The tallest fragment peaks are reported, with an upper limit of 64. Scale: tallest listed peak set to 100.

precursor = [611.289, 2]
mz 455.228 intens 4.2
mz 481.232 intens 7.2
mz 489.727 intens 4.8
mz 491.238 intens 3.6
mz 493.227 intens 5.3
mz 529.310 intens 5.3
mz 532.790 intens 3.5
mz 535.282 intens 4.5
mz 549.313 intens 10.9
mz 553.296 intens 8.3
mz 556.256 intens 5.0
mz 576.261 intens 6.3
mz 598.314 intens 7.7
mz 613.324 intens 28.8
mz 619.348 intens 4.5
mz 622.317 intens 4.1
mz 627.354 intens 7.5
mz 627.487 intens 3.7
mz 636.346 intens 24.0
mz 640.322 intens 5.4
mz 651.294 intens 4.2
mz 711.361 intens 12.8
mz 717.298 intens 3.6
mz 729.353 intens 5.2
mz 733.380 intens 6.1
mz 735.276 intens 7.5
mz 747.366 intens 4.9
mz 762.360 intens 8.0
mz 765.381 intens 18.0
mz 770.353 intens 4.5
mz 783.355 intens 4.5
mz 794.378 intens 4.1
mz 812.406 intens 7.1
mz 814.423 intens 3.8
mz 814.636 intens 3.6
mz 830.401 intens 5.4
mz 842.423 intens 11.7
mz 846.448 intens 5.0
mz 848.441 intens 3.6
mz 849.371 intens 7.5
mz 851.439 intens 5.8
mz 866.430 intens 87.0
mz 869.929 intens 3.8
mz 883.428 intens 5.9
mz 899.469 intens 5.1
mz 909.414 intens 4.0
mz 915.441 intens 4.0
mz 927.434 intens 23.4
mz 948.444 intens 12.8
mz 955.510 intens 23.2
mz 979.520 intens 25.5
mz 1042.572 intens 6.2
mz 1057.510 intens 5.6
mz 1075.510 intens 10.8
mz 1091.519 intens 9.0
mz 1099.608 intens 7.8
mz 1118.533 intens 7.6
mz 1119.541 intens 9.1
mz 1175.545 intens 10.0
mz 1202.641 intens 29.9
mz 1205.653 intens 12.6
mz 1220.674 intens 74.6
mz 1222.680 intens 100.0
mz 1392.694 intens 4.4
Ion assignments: y_5 (553.296), y_6 +S (640.322), y_7 +A (711.361), y_8 +T (812.406), y_9 +D (927.434), y_5-H2O (535.282), y_6-H2O (622.317), y_9-H2O (909.414)
First choice: FFDTASTGKTF 0.90
Mods: none
Molecular formula: C57H80N12O18
Calculated mass: 1220.5714 Da
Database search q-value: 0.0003
Protein match: Fibrinogen alpha chain (FGA, P02671)
Residues: 519-529
Organism: Homo sapiens

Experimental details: This one is from Homo sapiens. Sample details: material: pleural effusion cells; clinical group: epithelioid malignant pleural mesothelioma; extract: HLA class I peptides (W6/32 immunoprecipitation). The peptides went into the measurement without being digested by a protease. Data were collected on Bruker Daltonics timsTOF series.